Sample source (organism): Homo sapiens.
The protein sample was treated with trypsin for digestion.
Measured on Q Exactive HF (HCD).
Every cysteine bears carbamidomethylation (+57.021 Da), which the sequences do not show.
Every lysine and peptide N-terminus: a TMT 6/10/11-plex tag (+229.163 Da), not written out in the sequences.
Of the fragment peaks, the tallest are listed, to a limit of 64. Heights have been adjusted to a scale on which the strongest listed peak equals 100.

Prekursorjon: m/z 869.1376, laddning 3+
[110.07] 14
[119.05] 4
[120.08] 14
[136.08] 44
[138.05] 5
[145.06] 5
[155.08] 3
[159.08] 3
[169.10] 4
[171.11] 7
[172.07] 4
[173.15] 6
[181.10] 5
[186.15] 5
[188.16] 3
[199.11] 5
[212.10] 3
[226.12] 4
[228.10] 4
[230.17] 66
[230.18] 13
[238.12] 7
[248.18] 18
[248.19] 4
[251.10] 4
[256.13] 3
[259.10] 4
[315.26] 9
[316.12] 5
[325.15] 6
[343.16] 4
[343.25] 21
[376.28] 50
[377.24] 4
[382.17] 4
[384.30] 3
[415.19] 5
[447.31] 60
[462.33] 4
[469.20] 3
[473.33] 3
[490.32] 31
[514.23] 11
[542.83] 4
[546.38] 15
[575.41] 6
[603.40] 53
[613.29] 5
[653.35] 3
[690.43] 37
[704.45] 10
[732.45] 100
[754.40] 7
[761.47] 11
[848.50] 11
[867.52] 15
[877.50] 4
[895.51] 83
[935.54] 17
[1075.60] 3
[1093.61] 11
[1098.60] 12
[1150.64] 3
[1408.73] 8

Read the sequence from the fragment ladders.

In neutral form, the 3+ precursor at m/z 869.1376 has a mass of 2604.391 Da.

From the C-terminus, the y series, with water plus one proton (19.018) as its origin:
y1 376.28: +357.26 = K(+229.16)
y2 447.31: +71.03 = A
y3 546.38: +99.07 = V
y5 690.43: +144.05 = a gap, perhaps G + S
y6 761.47: +71.04 = A
y7 848.50: +87.03 = S
y8 935.54: +87.04 = S
y9 1098.60: +163.06 = Y
From: last y ion; to: whole peptide (MH+); difference: 1506.80 = a gap, not read here

b series read N-terminus first; origin at a proton (1.007):
b1 343.25: +342.24 = L/I with the terminal +229.16
b2 490.32: +147.07 = F
b3 603.40: +113.08 = L/I
b4 732.45: +129.05 = E
b5 895.51: +163.06 = Y
b7 1093.61: +198.10 = a gap, perhaps P + T
b8 1150.64: +57.03 = G
b(n) 1408.73: +258.09 = maybe E + E

Between the cleavages of b 1408.73 and y 1098.60, by the precursor mass: 99.08 = V

What the steps support is LFLEY(198.10 Da)G(258.09 Da)VYSSA(144.05 Da)VAK; they leave the rest open. Read L as L or I.

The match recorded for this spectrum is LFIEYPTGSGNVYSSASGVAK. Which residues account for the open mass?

198.10 Da is PT, whose residues add up to 198.100.
258.09 Da is SGN, whose residues add up to 258.096.
144.05 Da is SG, whose residues add up to 144.053.
Its calculated mass is 2604.384 Da, and the precursor gives 2604.391.

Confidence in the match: 99%
Assigned peaks: 376.28 -> y1 +K, 447.31 -> y2 +A, 546.38 -> y3 +V, 690.43 -> y5 +SG, 761.47 -> y6 +A, 848.50 -> y7 +S, 935.54 -> y8 +S, 1098.60 -> y9 +Y, 343.25 -> b1 +L, 490.32 -> b2 +F, 603.40 -> b3 +I, 732.45 -> b4 +E, 895.51 -> b5 +Y, 1093.61 -> b7 +PT, 1150.64 -> b8 +G, 1408.73 -> b11 +SGN, 877.50 -> b5-H2O, 1075.60 -> b7-H2O, 315.26 -> a1, 462.33 -> a2, 575.41 -> a3, 704.45 -> a4, 867.52 -> a5, 145.06 -> int GS, 159.08 -> int TG, 171.11 -> int VA, 172.07 -> int GN, 181.10 -> int PT-H2O, 199.11 -> int PT, 238.12 -> int PTG-H2O, 251.10 -> int YS, 256.13 -> int PTG, 259.10 -> int SGN, 316.12 -> int GSGN, 343.16 -> int PTGS, 514.23 -> int PTGSGN, 120.08 -> imm(F), 136.08 -> imm(Y), 230.17 -> whole tag